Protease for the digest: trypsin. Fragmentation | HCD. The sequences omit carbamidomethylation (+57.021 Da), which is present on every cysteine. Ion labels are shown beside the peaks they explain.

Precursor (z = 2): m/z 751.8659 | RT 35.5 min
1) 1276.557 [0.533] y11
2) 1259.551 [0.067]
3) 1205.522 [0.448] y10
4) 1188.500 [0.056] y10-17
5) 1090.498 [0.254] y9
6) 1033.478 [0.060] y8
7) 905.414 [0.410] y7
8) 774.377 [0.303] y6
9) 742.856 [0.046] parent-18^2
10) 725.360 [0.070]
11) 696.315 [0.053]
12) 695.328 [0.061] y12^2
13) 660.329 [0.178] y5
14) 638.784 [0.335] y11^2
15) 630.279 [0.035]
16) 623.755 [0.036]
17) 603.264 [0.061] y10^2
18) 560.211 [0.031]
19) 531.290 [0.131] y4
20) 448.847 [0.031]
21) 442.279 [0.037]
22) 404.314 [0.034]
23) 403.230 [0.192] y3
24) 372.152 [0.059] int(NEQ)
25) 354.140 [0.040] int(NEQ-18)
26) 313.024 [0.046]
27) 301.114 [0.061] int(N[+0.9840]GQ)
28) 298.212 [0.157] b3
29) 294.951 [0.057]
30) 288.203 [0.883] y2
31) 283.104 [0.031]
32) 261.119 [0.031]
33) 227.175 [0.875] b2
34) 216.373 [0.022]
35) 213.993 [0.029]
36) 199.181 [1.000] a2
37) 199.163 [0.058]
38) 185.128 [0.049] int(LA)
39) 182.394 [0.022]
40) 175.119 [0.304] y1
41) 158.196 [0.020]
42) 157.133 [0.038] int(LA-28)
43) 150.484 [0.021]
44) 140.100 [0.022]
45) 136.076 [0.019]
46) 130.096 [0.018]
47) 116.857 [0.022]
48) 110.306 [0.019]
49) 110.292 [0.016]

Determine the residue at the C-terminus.
Arginine (R)

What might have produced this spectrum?
ILAN[+0.9840]GQMNEQDIR [near certain]